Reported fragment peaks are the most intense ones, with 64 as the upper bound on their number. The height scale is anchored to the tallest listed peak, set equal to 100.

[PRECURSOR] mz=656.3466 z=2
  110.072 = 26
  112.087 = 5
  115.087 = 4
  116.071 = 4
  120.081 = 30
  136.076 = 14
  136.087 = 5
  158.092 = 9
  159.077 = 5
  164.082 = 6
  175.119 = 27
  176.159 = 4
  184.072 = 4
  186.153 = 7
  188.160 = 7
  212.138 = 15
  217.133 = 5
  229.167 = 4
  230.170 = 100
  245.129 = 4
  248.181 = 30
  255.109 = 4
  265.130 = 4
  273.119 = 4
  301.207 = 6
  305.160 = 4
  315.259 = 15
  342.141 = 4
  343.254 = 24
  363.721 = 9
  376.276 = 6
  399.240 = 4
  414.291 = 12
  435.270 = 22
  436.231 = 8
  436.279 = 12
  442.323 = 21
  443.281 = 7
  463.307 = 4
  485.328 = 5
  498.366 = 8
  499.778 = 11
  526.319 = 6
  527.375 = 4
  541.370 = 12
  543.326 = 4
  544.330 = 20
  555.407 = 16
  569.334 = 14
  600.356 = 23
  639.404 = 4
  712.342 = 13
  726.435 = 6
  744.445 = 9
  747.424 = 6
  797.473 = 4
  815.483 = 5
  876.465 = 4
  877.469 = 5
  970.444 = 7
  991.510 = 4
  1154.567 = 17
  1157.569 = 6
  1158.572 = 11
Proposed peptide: [TMT6plex]-LAADFENFR
Probability: 99%
Modified residues: a TMT 6/10/11-plex tag on the N-terminus; Molecular formula: C57[13C]4H91N14[15N]O17; Theoretical neutral mass: 1310.6822 Da; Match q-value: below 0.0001; Observed mass: 1310.679 Da
Fragment matches:
175.119  y1
436.231  y3
712.342  y5
343.254  b1
414.291  b2
485.328  b3
600.356  b4
747.424  b5
876.465  b6
158.092  y1-NH3
305.160  y2-NH3
315.259  a1
112.087  imm R-NH3
120.081  imm F
230.170  intact tag

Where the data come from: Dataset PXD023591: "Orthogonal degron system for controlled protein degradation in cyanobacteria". Species of origin: Synechococcus elongatus PCC 7942 = FACHB-805. Sample conditions: strain: PCC 7942; method: TMT labelling, nanoLC-MS/MS Q Exactive HF-X, HCD DDA; mixed conditions: uninduced, 2 h induced, 4 h induced degron system (3 replicates each). Protease: trypsin.